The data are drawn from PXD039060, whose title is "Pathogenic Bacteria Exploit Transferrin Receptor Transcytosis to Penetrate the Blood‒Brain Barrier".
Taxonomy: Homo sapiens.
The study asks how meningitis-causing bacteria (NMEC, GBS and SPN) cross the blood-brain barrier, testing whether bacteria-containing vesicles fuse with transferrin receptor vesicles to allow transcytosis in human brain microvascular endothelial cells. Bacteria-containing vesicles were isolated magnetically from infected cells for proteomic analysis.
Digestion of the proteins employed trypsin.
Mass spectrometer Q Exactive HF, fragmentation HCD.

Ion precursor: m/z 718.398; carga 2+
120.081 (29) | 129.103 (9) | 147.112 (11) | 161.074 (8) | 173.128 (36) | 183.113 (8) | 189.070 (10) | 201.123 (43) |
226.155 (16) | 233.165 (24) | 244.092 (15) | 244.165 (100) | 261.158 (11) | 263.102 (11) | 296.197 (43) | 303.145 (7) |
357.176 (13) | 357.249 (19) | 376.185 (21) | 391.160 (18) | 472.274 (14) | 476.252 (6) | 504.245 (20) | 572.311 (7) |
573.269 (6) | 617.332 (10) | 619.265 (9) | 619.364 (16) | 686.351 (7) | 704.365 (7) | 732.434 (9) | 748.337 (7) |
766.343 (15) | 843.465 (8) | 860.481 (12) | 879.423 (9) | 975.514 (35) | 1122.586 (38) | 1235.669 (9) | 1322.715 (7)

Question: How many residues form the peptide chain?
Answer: The peptide is 12 residues long.

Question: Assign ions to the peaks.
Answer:
| m/z | ion |
|---|---|
| 147.112 | y1 |
| 244.165 | y2 |
| 357.249 | y3 |
| 472.274 | y4 |
| 732.434 | y6 |
| 860.481 | y7 |
| 975.514 | y8 |
| 1122.586 | y9 |
| 1235.669 | y10 |
| 1322.715 | y11 |
| 201.123 | b2 |
| 704.365 | b6 |
| 129.103 | y1-H2O |
| 226.155 | y2-H2O |
| 843.465 | y7-NH3 |
| 183.113 | b2-H2O |
| 296.197 | b3-H2O |
| 686.351 | b6-H2O |
| 173.128 | a2 |
| 233.165 | internal IF-CO |
| 244.092 | internal DQ |
| 261.158 | internal IF |
| 263.102 | internal FD |
| 357.176 | internal DQL |
| 376.185 | internal IFD |
| 391.160 | internal FDQ |
| 504.245 | internal IFDQ |
| 120.081 | F immonium |

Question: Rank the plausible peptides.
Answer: {"LSIFDQLFDIPK": "99%"}